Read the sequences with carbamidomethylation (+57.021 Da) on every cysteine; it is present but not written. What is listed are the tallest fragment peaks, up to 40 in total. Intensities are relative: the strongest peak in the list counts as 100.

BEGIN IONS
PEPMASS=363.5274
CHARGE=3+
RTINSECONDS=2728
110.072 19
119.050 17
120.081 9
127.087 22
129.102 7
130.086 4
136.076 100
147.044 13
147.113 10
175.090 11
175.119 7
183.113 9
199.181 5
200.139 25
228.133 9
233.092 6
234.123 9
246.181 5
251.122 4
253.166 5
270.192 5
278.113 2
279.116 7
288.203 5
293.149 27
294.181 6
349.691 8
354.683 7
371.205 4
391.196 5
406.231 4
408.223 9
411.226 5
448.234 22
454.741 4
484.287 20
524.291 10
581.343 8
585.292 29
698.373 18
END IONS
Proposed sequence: YNLLHCLR
Confidence in the match: 99%
Molecular formula: C48H77N15O12S | Theoretical neutral mass: 1087.5597 Da | Mass error: +0.6 ppm | Explained intensity: 58% | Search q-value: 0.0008 | Organism: Homo sapiens | Order not fixed by the main ion series: Y1-N2
Fragment annotation: y1 175.119; y2 288.203; y3 448.234; y4 585.292; y4++ 293.149; y5 698.373; y5++ 349.691; y6++ 406.231; b2 278.113; b3 391.196; y2-H2O 270.192; y7-NH3++ 454.741; NL-CO internal 200.139; NL internal 228.133; Imm-H 110.072; Imm-Y 136.076

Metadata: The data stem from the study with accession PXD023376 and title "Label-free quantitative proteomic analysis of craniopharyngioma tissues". The sample was obtained from Homo sapiens. Conditions of this sample: material: tumor tissue; clinical group: adamantinomatous craniopharyngioma. enzyme=trypsin. MS/MS on Q Exactive Plus, fragmentation by HCD.